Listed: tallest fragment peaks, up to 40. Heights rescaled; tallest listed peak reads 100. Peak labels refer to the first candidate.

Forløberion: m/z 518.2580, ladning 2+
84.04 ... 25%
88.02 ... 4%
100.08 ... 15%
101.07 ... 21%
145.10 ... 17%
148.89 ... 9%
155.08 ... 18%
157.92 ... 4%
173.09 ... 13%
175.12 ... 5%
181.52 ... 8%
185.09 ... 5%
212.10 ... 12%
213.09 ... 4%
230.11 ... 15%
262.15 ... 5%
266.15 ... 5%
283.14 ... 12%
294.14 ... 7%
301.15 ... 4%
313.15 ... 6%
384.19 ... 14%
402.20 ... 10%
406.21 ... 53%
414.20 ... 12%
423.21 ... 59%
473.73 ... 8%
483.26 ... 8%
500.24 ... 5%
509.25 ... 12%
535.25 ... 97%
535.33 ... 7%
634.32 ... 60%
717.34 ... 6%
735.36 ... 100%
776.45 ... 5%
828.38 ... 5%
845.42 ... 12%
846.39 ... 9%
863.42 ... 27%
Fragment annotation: y1 (175.12) | y2 (262.15) | y4 (406.21) | y5 (535.25) | y6 (634.32) | y7 (735.36) | y8 (863.42) | b2 (173.09) | b3 (301.15) | b4 (402.20) | y8-H2O (845.42) | y8-NH3 (846.39) | y8-H2O++ (423.21) | y9-H2O++ (473.73) | b2-H2O (155.08) | b3-H2O (283.14) | b4-H2O (384.19) | b5-H2O (483.26) | a2 (145.10) | parent-H2O++ (509.25) | int(TQ-H2O) (212.10) | int(TQ) (230.11) | imm(E-H2O) (84.04) | imm(Q) (101.07)
Best candidate: ATQTVEGSSR, 0.99
Modified residues: none | Chemical formula: C40H70N14O18 | Precursor error: +2.1 ppm | Share of listed intensity explained: 85% | Bonds covered: 7 of 9 | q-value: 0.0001 | Precursor neutral mass: 1034.501 Da

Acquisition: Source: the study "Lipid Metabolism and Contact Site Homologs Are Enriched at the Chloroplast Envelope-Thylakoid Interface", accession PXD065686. Organism of origin: Lathyrus oleraceus. Experimental condition: material: chloroplast membrane fraction; extract: sucrose gradient membrane fraction, in-gel tryptic digest. Digestion: trypsin. Instrument used: Orbitrap Eclipse.